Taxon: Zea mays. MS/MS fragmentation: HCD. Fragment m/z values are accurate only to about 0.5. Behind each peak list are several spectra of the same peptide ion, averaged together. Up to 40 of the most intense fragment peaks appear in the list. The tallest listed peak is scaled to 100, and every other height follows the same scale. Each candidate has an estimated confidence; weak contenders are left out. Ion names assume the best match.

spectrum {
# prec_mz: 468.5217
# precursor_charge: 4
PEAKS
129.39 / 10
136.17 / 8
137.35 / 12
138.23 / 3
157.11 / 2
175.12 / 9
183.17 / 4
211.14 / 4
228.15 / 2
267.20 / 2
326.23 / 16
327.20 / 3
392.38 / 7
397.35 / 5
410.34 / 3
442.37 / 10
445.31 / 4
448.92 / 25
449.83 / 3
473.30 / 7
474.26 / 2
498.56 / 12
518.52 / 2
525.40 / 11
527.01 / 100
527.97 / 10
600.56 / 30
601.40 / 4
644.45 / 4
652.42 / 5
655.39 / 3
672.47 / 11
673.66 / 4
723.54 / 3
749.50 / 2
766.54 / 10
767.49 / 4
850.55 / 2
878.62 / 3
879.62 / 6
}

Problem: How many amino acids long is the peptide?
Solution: 17 residues.

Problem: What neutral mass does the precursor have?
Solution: 1870.058 Da, calculated as (m/z − 1.00728) × 4.

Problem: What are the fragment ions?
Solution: y1 (175.12) | y4 (442.37) | y8^2+ (448.92) | y9^2+ (498.56) | y10^2+ (527.01) | y11^2+ (600.56) | b5 (525.40) | b6 (672.47) | y1-H2O (157.11) | y2-H2O (228.15) | y6-NH3 (652.42) | y7-NH3 (766.54) | y8-NH3 (879.62) | b2-NH3 (183.17) | b6-NH3 (655.39) | b6 iso1 (673.66) | y7-NH3 iso1 (767.49)

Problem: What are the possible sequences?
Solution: KAPLDFFGVINARPVAR
Chance of being right: 99%

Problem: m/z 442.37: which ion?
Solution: m/z 442.37 = y4; the last 4 residues (PVAR), charge 1+.

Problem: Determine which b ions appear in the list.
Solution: b5 and b6.